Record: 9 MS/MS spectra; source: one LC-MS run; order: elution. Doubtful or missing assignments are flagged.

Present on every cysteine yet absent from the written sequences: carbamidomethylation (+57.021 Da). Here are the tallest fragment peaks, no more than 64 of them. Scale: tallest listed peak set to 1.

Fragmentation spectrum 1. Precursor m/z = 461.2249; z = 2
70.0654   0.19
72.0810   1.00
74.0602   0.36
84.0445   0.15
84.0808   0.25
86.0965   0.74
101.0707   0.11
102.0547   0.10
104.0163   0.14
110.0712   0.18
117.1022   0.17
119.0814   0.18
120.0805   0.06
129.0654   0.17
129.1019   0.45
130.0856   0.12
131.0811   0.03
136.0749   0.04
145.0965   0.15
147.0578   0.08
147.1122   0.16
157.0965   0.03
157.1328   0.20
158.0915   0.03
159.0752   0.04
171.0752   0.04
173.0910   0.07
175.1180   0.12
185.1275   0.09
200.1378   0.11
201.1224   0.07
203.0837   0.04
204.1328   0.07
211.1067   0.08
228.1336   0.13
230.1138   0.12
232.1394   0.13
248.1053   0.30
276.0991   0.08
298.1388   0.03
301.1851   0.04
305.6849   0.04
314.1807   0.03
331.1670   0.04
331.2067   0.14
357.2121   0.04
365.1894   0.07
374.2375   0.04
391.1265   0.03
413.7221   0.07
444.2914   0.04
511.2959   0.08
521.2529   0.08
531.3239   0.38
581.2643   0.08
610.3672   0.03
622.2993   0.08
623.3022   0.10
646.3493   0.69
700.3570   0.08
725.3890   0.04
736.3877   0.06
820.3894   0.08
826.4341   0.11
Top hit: no peptide assigned

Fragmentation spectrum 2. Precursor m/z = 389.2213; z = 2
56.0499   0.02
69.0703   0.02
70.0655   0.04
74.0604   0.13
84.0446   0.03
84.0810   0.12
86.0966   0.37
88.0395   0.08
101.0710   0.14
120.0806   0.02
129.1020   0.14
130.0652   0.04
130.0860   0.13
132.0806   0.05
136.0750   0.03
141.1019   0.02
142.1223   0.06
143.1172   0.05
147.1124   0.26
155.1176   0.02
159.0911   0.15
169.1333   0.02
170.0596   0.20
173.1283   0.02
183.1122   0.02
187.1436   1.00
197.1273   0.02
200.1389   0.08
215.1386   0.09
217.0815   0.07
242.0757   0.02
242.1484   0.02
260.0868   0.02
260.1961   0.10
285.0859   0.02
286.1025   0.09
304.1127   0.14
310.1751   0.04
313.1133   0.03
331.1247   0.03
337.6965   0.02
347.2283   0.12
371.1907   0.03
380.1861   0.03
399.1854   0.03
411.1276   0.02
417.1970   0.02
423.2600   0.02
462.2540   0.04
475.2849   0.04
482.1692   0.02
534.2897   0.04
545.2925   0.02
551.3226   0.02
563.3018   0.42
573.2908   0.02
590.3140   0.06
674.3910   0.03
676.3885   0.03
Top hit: TITDSLK (prob. 0.95)
Labelled peaks:
- y1, 147.1124
- y2, 260.1961
- y3, 347.2283
- y4, 462.2540
- y5, 563.3018
- y6, 676.3885
- b2, 215.1386
- y1-H2O, 129.1020
- y1-NH3, 130.0860
- y5-H2O, 545.2925
- b2-H2O, 197.1273
- a1, 74.0604
- a2, 187.1436
- int TD, 217.0815
- int TDS-H2O, 286.1025
- int TDS, 304.1127
- int ITDS, 417.1970
- K-NH3 immonium, 84.0810
- L/I immonium, 86.0966
- D immonium, 88.0395

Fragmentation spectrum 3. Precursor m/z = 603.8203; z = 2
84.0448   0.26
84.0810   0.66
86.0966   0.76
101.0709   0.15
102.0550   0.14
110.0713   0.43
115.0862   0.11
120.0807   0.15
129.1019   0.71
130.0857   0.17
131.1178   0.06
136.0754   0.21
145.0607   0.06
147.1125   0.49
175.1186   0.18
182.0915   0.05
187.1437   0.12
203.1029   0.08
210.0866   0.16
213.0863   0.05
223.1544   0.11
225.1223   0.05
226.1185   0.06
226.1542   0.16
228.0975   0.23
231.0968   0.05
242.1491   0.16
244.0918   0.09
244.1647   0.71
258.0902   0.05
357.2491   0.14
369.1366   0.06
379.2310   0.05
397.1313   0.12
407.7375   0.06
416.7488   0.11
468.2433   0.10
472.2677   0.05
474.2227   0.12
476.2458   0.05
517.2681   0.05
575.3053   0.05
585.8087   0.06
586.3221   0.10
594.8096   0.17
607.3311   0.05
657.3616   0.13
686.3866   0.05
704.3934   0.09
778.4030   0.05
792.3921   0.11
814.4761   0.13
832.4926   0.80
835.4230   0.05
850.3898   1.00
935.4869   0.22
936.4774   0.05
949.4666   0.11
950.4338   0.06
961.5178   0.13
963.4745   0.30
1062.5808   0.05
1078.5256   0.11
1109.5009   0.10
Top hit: no confident match

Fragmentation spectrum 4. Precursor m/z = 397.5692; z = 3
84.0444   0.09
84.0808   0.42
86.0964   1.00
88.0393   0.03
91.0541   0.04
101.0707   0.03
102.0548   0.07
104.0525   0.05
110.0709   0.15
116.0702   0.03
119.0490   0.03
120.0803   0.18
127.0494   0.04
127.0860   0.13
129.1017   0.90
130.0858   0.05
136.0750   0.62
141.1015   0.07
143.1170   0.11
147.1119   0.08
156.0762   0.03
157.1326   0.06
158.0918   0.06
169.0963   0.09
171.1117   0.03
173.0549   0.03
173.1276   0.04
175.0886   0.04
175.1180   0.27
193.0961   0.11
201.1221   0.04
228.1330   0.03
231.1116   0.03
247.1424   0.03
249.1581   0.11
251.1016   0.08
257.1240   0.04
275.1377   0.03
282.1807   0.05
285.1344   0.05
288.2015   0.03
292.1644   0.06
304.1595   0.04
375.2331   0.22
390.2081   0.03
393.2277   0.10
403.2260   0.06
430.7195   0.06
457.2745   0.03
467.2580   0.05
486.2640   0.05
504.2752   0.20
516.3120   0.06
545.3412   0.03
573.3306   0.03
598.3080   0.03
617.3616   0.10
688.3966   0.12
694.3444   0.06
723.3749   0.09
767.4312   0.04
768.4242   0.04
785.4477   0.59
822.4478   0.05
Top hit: no peptide assigned

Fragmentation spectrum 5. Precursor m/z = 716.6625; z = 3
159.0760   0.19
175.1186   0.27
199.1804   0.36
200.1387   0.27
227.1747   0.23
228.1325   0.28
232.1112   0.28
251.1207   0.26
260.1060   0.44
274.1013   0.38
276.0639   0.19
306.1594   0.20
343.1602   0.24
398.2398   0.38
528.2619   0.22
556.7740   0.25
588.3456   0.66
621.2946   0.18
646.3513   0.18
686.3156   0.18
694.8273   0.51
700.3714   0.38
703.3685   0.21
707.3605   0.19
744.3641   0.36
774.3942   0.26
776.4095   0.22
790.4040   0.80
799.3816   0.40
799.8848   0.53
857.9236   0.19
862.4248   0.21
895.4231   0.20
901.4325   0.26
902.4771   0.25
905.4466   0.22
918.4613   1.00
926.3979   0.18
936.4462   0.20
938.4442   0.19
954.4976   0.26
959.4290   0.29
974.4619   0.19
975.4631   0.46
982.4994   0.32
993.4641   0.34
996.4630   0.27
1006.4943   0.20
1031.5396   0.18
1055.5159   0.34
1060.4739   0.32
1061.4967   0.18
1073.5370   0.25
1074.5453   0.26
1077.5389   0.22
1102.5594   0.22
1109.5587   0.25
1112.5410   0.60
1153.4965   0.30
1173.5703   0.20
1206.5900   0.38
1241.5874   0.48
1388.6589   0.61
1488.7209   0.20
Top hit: none found

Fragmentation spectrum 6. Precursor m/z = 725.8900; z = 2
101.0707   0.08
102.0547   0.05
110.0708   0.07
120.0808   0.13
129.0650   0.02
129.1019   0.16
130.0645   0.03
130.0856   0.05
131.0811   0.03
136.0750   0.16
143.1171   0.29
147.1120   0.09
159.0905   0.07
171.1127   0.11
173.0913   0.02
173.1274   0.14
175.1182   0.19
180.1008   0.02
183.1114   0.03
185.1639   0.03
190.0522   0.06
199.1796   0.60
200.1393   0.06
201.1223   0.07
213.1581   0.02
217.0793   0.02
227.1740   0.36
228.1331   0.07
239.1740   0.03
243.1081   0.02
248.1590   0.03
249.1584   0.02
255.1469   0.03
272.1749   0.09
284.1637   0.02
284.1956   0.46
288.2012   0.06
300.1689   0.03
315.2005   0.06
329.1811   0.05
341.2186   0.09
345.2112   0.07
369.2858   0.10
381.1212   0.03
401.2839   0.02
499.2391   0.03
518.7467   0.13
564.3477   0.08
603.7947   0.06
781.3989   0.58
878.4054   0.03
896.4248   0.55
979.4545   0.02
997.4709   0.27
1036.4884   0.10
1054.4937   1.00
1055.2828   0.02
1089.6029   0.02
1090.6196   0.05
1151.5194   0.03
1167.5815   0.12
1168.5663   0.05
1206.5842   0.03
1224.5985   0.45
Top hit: none found

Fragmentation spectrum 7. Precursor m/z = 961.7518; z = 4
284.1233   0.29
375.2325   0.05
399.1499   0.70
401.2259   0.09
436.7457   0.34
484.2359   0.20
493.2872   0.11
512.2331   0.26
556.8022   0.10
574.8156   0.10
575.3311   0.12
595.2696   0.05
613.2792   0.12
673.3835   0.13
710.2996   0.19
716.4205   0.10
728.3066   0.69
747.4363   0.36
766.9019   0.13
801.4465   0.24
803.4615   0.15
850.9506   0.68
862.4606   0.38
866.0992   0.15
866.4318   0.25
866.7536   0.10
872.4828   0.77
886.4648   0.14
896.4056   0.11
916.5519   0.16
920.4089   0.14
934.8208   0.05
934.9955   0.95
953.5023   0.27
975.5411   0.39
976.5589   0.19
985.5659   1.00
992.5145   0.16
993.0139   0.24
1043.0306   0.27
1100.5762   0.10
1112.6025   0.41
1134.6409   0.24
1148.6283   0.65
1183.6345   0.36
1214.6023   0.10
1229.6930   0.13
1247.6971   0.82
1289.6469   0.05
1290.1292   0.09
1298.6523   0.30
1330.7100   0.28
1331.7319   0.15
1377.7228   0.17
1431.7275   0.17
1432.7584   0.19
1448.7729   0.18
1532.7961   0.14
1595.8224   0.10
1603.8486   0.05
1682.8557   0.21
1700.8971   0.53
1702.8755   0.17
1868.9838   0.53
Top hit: no reliable match
Several fragments fit a peptide of similar m/z: KGSITSVQAIYVPADDLTDPAPATTFAHLDATTVLSR (4+), giving y3 375.2325, b7 673.3835, y7 747.4363, b8 801.4465, y8 862.4606, b9 872.4828, y9 975.5411, b10 985.5659, y10 1112.6025, b11 1148.6283, b12 1247.6971, y12 1330.7100, y15 1603.8486, y16 1700.8971, y18 1868.9838

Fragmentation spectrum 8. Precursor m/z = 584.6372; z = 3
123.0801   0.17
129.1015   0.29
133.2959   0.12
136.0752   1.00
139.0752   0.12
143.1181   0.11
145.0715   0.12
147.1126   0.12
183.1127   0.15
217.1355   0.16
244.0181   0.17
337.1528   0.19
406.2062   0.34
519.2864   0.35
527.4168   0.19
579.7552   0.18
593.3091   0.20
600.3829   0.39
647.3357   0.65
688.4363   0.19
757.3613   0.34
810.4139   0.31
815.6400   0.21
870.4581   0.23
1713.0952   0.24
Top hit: no reliable match

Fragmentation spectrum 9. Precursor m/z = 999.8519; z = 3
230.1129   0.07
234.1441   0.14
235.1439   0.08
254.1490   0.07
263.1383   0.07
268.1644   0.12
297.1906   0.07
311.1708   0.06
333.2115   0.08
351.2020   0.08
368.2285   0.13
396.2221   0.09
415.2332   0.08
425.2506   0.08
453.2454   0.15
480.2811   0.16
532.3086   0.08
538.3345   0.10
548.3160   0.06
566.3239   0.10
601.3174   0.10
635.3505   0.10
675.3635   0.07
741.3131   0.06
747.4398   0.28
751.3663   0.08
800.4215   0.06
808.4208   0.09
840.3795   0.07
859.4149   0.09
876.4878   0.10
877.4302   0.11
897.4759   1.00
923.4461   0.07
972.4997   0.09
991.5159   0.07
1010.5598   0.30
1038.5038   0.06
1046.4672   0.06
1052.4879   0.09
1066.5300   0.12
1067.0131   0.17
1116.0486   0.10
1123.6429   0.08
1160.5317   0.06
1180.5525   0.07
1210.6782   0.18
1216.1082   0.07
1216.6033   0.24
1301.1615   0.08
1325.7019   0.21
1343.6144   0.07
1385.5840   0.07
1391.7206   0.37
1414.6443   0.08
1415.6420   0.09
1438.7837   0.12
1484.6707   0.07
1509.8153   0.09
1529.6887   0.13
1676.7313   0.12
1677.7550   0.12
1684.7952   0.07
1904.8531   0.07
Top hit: no peptide assigned

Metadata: The specimen is from Mytilus edulis. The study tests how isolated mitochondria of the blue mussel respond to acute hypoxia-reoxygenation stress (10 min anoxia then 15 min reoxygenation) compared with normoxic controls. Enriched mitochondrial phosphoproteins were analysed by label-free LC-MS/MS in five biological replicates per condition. Conditions of this sample: material: digestive gland mitochondria; extract: phosphoprotein enrichment; treatment: hypoxia-reoxygenation (10 min anoxia, 15 min reoxygenation). The peptides result from digestion with trypsin. Instrument used: Q Exactive.